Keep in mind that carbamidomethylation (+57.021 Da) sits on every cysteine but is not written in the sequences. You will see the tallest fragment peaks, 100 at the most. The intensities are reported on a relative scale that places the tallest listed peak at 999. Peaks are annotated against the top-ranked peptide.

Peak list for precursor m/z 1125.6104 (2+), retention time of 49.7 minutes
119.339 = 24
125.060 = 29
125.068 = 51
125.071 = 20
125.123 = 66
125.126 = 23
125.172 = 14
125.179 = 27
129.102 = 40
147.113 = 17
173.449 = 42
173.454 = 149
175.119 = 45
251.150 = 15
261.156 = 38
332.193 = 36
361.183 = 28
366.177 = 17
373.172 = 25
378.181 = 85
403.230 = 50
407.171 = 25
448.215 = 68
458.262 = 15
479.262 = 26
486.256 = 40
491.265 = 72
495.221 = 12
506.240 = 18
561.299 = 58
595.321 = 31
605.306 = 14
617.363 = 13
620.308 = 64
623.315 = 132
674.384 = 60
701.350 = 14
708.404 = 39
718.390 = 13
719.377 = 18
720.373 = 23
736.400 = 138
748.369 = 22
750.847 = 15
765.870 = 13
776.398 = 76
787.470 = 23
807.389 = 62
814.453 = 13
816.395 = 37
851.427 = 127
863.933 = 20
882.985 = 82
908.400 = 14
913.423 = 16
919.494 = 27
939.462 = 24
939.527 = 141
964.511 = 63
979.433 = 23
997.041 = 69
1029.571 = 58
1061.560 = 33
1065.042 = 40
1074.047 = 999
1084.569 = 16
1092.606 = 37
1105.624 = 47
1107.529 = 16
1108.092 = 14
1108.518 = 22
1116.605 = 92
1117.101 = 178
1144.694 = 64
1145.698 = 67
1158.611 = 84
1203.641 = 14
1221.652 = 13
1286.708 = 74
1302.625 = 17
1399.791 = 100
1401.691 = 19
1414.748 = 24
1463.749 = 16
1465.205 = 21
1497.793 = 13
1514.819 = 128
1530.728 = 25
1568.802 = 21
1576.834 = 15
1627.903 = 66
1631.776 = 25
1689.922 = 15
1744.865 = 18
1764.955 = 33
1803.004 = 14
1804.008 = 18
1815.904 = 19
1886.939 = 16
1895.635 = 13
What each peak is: 175.119 y1 | 361.183 y3 | 448.215 y4 | 561.299 y5 | 674.384 y6 | 787.470 y7 | 1029.571 y9 | 1158.611 y10 | 1286.708 y11 | 1399.791 y12 | 1514.819 y13 | 1627.903 y14 | 814.453 y14++ | 1764.955 y15 | 882.985 y15++ | 939.527 y16++ | 997.041 y17++ | 1061.560 y18++ | 373.172 b3 | 486.256 b4 | 623.315 b5 | 736.400 b6 | 851.427 b7 | 964.511 b8 | 1092.606 b9 | 1221.652 b10 | 1463.749 b12 | 1576.834 b13 | 1689.922 b14 | 1803.004 b15 | 1497.793 y13-NH3 | 605.306 b5-H2O | 718.390 b6-H2O | 719.377 b6-NH3 | 1203.641 b10-H2O | 458.262 a4 | 595.321 a5 | 708.404 a6 | 1116.605 precursor-H2O++ | 1117.101 precursor-NH3++ | 251.150 int(IH) | 366.177 int(DIH) | 479.262 int(DIHI) | 495.221 int(EDIH) | 1804.008 b15 M+1
Putative peptide: KEDIHIDLKENQIIISGER
Confidence in the match: moderate
Next best: KEDIHIDLKENQLIISGER - very weak
These differ only by I and L, which have the same mass.

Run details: The study's record names Sulfurospirillum multivorans and Sulfurospirillum cavolei NBRC 109482. Sample details: material: cells; extract: crude extract, short SDS gel cleanup. Proteins were subjected to digestion with trypsin. For these measurements the instrument was Orbitrap Fusion and fragmentation was done by HCD.